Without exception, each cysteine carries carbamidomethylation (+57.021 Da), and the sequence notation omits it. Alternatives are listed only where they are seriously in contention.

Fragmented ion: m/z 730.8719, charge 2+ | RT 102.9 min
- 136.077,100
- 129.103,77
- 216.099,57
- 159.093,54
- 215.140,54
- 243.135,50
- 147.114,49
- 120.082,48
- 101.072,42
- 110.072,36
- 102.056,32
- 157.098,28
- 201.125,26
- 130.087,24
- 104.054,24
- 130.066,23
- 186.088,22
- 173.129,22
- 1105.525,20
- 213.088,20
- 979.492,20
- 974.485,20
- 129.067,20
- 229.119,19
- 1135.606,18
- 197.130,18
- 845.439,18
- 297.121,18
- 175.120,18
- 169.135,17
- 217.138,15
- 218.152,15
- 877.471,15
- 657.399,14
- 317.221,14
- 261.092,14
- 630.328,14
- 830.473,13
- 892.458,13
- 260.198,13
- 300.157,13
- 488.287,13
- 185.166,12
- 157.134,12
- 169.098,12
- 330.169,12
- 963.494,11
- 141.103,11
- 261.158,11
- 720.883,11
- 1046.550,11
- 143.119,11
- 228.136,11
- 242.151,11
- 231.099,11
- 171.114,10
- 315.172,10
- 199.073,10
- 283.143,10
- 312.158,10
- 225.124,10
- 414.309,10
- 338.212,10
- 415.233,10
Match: ELLMEDELGNAVK
Confidence: 0.99
Other contenders: none
Modified residues: none; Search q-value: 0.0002; Neutral mass: 1459.729 Da; Stretches of unproven order: E1-L2, D6-L8, G9-N10, A11-V12
Assigned peaks: 129.103 is y1-H2O | 215.140 is a2 | 243.135 is b2 | 147.114 is y1 | 102.056 is a1 | 130.087 is y1-NH3 | 104.054 is imm. M | 1105.525 is y10 | 974.485 is y9 | 845.439 is y8 | 317.221 is y3 | 300.157 is ELG internal | 488.287 is y5 | 225.124 is b2-H2O | 338.212 is b3-H2O

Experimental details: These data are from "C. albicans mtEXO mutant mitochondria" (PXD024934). The analysed material came from Candida albicans. Conditions of this sample: material: isolated mitochondria; extract: FASP trypsin digest. Cleaved with trypsin. Fragment spectra were generated by HCD and measured on LTQ Orbitrap Elite.